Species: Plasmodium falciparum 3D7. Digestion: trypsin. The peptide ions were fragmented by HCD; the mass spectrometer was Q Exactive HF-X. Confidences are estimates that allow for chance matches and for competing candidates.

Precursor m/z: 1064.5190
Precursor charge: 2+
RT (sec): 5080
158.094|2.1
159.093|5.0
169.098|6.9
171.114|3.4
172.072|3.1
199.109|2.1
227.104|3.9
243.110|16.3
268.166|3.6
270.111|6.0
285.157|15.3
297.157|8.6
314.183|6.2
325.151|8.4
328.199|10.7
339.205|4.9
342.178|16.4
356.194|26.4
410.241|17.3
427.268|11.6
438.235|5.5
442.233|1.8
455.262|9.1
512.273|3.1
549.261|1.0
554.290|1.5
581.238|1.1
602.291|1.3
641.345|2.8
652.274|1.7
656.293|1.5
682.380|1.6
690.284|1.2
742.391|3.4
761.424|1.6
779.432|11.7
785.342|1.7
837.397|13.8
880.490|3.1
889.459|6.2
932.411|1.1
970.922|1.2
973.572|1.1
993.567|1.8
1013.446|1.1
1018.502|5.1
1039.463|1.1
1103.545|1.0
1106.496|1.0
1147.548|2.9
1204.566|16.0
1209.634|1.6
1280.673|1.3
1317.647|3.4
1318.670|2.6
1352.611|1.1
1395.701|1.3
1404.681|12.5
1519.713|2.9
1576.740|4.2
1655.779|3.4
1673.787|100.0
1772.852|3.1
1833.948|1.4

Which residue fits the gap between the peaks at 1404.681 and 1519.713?
Observed 115.032, residue mass 115.027, matched to aspartate (D).

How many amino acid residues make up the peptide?
The peptide is 20 residues long.

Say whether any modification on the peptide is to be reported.
Negative.

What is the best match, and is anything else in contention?
IGNAVPGDSIGEEFTGYVFR, 0.99

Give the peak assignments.
641.35: y5; 742.39: y6; 889.46: y7; 1018.50: y8; 1147.55: y9; 1204.57: y10; 1317.65: y11; 1404.68: y12; 1519.71: y13; 1576.74: y14; 1673.79: y15; 837.40: y15^2+; 1772.85: y16; 171.11: b2; 285.16: b3; 356.19: b4; 455.26: b5; 158.09: y1-NH3; 1655.78: y15-H2O; 438.24: b5-NH3; 328.20: a4; 427.27: a5; 172.07: int GN; 243.11: int GNA; 268.17: int AVP; 270.11: int PGD; 342.18: int GNAV

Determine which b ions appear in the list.
b2, b3, b4 and b5.

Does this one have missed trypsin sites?
No missed sites.

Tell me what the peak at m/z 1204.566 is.
What appears at m/z 1204.566 is y10, namely the last 10 residues (GEEFTGYVFR), charge 1+.